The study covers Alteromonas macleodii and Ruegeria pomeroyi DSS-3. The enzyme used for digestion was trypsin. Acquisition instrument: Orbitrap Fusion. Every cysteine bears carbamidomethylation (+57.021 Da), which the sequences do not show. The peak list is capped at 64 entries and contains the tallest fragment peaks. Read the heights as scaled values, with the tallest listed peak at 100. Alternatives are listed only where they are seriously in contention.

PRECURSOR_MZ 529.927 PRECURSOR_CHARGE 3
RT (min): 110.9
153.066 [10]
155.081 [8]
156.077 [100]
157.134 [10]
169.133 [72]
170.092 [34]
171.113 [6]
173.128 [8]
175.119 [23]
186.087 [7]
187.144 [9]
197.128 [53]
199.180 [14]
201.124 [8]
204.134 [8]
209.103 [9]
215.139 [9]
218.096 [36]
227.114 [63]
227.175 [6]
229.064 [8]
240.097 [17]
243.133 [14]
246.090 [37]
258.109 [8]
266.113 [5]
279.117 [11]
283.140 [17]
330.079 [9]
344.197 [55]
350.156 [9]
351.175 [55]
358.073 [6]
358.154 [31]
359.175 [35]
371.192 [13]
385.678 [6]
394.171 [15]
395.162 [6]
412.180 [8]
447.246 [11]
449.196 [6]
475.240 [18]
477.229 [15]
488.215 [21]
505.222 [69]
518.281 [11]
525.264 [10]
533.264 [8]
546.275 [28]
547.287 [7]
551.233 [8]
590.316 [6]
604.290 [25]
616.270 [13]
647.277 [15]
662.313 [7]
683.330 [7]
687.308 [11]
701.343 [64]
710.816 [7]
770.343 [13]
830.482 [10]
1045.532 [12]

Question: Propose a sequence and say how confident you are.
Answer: NMLEQATVPVFMAH
Certainty: 0.99

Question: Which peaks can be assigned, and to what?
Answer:
* 156.08 = y1
* 169.13 = int VP-CO
* 173.13 = int TV-CO
* 197.13 = int VP
* 201.12 = int TV
* 209.10 = y2-H2O
* 215.14 = int LE-CO
* 218.10 = a2
* 227.11 = y2
* 229.06 = b2-NH3
* 240.10 = int EQ-H2O
* 243.13 = int LE
* 246.09 = b2
* 258.11 = int EQ
* 279.12 = int FM
* 344.20 = int PVF
* 351.18 = y6^2
* 358.15 = y3
* 359.18 = b3
* 371.19 = int LEQ
* 475.24 = int PVFM
* 488.22 = b4
* 505.22 = y4
* 546.28 = int PVFMA
* 604.29 = y5
* 616.27 = b5
* 687.31 = b6
* 701.34 = y6
* 770.34 = b7-H2O

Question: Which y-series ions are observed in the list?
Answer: y1, y2, y3, y4, y5 and y6.